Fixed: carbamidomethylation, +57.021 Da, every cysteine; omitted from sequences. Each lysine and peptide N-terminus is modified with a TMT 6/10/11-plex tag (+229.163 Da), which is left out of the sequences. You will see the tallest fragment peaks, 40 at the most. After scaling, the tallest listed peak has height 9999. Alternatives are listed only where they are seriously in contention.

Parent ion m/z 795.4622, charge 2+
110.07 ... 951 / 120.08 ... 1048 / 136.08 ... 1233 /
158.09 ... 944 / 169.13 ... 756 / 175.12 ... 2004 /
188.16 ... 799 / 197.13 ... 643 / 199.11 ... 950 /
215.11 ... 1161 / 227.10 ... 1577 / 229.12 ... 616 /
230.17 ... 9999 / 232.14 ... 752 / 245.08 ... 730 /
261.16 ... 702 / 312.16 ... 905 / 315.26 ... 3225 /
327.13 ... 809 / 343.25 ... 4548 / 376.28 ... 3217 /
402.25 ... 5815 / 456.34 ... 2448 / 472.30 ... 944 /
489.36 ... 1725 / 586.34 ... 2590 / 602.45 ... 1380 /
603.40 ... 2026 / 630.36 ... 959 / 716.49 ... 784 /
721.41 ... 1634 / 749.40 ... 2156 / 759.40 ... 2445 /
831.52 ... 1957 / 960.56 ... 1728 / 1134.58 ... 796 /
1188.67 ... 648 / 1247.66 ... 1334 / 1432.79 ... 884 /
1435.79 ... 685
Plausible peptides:
  ILFIDEIDAVGR | 99%
Theoretical neutral mass: 1588.9027 Da
Error: +4.5 ppm
Matched intensity: 66%
Bond coverage: 9 of 11
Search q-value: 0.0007
Species: Mus musculus
Neutral mass: 1588.910 Da
Residues whose order the peaks leave open: I7-D8, A9-V10
Assigned peaks:
* 175.12 = y1
* 232.14 = y2
* 402.25 = y4
* 630.36 = y6
* 759.40 = y7
* 1134.58 = y10
* 1247.66 = y11
* 343.25 = b1
* 456.34 = b2
* 603.40 = b3
* 716.49 = b4
* 831.52 = b5
* 960.56 = b6
* 1188.67 = b8
* 158.09 = y1-NH3
* 215.11 = y2-NH3
* 315.26 = a1
* 229.12 = internal ID
* 245.08 = internal DE
* 261.16 = internal LF
* 120.08 = immonium F
* 230.17 = cleaved tag

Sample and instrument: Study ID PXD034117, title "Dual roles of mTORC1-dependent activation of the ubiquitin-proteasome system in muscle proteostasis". Sample organism: Mus musculus. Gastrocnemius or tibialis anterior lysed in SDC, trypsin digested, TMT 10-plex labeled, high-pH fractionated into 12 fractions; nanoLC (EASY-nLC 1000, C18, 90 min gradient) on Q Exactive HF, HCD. Conditions of this sample: material: skeletal muscle. Digestion was done with trypsin. Which instrument? Q Exactive HF.